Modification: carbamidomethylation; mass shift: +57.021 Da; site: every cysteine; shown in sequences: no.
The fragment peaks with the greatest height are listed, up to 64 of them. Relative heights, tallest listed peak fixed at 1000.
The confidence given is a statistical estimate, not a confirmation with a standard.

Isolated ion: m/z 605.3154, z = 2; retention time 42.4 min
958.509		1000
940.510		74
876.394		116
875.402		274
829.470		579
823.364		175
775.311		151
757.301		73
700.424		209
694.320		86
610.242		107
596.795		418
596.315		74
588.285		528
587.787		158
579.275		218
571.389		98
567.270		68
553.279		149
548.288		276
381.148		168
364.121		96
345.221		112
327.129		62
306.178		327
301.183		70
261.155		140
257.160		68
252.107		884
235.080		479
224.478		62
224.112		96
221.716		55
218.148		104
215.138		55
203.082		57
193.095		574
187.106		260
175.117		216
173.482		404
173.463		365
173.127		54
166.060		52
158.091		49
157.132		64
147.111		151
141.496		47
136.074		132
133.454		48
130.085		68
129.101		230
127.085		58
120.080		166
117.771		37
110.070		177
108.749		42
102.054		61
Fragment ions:
m/z 175.117: y1 +R
m/z 345.221: y3 +AV
m/z 571.389: y5 +LL
m/z 700.424: y6 +E
m/z 829.470: y7 +E
m/z 958.509: y8 +E
m/z 548.288: y9++ +H
m/z 252.107: b2 +NH
m/z 381.148: b3 +E
m/z 158.091: y1-NH3
m/z 257.160: y2-NH3
m/z 235.080: b2-NH3
m/z 364.121: b3-NH3
m/z 224.112: a2
m/z 596.795: p-NH3++
m/z 102.054: imm(E)
m/z 110.070: imm(H)
Best hit: NHEEELLAVR [almost certain, 99%]
Mods: none
Theoretical neutral mass: 1208.6149 Da
Error: +1.1 ppm
Matched intensity: 46%
Bond coverage: 7 of 9
Species: Labeo rohita
Observed mass: 1208.616 Da

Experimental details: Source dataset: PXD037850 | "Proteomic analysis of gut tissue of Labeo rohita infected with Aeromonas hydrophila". This sample is of Labeo rohita origin. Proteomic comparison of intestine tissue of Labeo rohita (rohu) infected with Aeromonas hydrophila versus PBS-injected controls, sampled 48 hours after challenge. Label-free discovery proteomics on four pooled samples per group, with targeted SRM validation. Sample details: material: intestine tissue; treatment: vehicle (PBS injection); time: 48 hours post infection. Proteins were proteolysed with trypsin. Spectra were acquired by HCD fragmentation; the instrument was Orbitrap Fusion.